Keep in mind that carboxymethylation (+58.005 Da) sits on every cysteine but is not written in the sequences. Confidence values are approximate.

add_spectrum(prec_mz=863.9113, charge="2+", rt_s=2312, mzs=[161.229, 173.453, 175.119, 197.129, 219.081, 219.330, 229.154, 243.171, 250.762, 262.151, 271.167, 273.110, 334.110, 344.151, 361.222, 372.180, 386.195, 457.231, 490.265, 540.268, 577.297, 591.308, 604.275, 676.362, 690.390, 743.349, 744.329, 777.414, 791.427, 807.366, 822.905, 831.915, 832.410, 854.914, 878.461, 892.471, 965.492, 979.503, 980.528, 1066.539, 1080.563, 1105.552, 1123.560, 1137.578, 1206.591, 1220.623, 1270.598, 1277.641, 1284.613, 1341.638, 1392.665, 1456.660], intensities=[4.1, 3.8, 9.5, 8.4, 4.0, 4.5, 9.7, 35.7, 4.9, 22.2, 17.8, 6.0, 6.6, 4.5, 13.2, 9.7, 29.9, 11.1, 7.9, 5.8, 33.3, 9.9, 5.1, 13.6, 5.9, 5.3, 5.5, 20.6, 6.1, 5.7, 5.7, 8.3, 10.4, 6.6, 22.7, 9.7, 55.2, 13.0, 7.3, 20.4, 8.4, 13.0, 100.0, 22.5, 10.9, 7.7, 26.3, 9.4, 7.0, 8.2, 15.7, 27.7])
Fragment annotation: no assignments
Top candidate: unknown
Observed mass: 1725.808 Da

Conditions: Species: Mytilus edulis. Proteins were proteolysed with trypsin. These spectra were measured on Orbitrap Fusion.